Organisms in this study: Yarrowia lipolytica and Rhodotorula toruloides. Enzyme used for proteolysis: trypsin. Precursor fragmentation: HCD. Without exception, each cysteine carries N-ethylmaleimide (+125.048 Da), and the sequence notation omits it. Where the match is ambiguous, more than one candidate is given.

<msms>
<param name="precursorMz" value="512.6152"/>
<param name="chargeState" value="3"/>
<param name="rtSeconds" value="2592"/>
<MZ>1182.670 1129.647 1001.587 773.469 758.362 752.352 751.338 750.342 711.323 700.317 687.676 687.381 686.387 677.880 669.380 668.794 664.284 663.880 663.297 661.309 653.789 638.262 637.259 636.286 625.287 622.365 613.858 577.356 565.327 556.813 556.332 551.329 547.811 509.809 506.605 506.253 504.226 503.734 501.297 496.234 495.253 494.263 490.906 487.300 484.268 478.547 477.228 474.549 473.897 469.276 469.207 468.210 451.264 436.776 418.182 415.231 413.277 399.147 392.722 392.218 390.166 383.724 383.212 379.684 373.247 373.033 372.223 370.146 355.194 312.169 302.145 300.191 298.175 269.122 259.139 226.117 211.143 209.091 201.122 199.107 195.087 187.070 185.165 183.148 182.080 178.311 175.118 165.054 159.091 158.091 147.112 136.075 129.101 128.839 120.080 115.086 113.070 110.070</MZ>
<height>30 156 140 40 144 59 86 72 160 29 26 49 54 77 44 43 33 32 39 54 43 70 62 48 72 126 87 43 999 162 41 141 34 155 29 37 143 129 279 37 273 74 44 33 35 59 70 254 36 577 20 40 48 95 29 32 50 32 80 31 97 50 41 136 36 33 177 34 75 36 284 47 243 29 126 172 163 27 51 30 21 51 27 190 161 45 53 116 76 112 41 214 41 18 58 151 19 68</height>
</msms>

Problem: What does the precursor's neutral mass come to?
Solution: Take the m/z, subtract 1.00728, multiply what remains by 3, and you get 1534.824 Da.

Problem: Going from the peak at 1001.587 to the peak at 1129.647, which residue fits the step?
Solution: The peaks are 128.060 apart, matching glutamine (Q) with residue mass 128.059.

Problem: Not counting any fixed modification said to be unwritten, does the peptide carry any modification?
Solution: No reportable modification.

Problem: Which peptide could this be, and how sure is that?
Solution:
1. LGLHRPVVEQPQY, probability 0.99

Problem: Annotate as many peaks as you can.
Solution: 110.070 -> immonium H, 136.075 -> immonium Y, 182.080 -> y1, 390.166 -> y3-NH3, 436.776 -> b8 2+, 501.297 -> b9 2+, 556.813 -> b10-NH3 2+, 565.327 -> b10 2+, 577.356 -> b5, 613.858 -> b11 2+, 677.880 -> b12 2+, 773.469 -> b7, 1001.587 -> b9, 1129.647 -> b10

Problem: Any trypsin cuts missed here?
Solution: None.

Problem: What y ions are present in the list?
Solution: y1.